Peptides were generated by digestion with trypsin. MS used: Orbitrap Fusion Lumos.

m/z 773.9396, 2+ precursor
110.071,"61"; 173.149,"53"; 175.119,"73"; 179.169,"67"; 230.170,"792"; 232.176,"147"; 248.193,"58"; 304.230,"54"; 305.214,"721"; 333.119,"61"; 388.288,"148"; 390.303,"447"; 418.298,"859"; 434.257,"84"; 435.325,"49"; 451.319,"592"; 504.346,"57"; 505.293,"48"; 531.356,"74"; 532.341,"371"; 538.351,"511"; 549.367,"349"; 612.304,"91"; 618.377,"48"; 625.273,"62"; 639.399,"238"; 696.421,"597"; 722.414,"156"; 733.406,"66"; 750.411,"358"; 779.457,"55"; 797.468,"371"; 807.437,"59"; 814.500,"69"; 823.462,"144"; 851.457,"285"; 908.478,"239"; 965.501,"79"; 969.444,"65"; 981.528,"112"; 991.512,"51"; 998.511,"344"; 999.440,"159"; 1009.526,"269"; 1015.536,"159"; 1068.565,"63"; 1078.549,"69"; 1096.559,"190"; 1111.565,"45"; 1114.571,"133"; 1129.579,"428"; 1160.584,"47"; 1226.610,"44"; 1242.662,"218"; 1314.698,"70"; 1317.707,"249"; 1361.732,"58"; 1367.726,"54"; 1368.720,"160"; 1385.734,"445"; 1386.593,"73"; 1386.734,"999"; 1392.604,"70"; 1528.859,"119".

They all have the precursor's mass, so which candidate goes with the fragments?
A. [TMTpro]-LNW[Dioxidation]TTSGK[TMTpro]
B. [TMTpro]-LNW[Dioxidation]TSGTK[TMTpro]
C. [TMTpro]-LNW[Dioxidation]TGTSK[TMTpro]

Option C. Per candidate, the matched b and y ions number 10 for A, 10 for B and 14 for C.

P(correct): 90%
Fragment ions: [(451.319, "y1"), (538.351, "y2"), (639.399, "y3"), (696.421, "y4"), (797.468, "y5"), (1015.536, "y6"), (1129.579, "y7"), (418.298, "b1"), (532.341, "b2"), (750.411, "b3"), (851.457, "b4"), (908.478, "b5"), (1009.526, "b6"), (1096.559, "b7"), (779.457, "y5-H2O"), (998.511, "y6-NH3"), (1111.565, "y7-H2O"), (991.512, "b6-H2O"), (1078.549, "b7-H2O"), (390.303, "a1"), (504.346, "a2"), (722.414, "a3"), (823.462, "a4"), (981.528, "a6"), (1068.565, "a7"), (333.119, "internal-NW[Dioxidation]"), (305.214, "cleaved tag")]